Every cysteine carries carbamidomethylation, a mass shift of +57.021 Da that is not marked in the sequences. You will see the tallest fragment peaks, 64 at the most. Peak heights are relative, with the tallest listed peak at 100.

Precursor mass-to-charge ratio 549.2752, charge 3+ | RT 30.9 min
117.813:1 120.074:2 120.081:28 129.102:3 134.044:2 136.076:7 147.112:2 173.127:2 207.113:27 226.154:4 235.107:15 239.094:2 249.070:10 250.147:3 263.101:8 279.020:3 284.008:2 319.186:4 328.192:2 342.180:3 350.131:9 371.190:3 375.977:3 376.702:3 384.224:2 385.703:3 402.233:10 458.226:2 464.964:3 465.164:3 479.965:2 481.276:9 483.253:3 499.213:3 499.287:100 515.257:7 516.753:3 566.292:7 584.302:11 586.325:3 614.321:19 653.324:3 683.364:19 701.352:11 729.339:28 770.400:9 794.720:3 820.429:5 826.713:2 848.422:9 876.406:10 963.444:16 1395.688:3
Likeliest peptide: PKGEATVSFDDPPSAK [very strong]
Mods: none
Formula: C72H112N18O26
Calculated monoisotopic mass: 1644.7995 Da
Precursor mass error: +2.6 ppm
Intensity explained: 77%
From protein: TATA-binding protein-associated factor 2N (TAF15, Q92804)
Species: Homo sapiens
Measured neutral mass: 1644.804 Da
Residues the ladder does not order: P1-K2, G3-A5, P13-A15
Peak identities:
117.813 1 none
120.074 2 none
120.081 28 Imm-F
129.102 3 y1-18
134.044 2 none
136.076 7 none
147.112 2 y1
173.127 2 none
207.113 27 SF-28 internal
226.154 4 b2
235.107 15 SF internal
239.094 2 none
249.070 10 none
250.147 3 y5^2
263.101 8 FD internal
279.020 3 none
284.008 2 none
319.186 4 none
328.192 2 none
342.180 3 none
350.131 9 SFD internal
371.190 3 none
375.977 3 none
376.702 3 b8-18^2
384.224 2 y4-18
385.703 3 b8^2
402.233 10 y4
458.226 2 none
464.964 3 none
465.164 3 SFDD internal
479.965 2 none
481.276 9 y5-18
483.253 3 b5
499.213 3 none
499.287 100 y5
515.257 7 none
516.753 3 b10^2
566.292 7 b6-18
584.302 11 b6
586.325 3 none
614.321 19 y6
653.324 3 none
683.364 19 b7
701.352 11 none
729.339 28 y7
770.400 9 b8
794.720 3 none
820.429 5 none
826.713 2 none
848.422 9 none
876.406 10 y8
963.444 16 y9
1395.688 3 none

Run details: The sample comes from Homo sapiens. The proteins underwent trypsin digestion. Peptides were fragmented with HCD.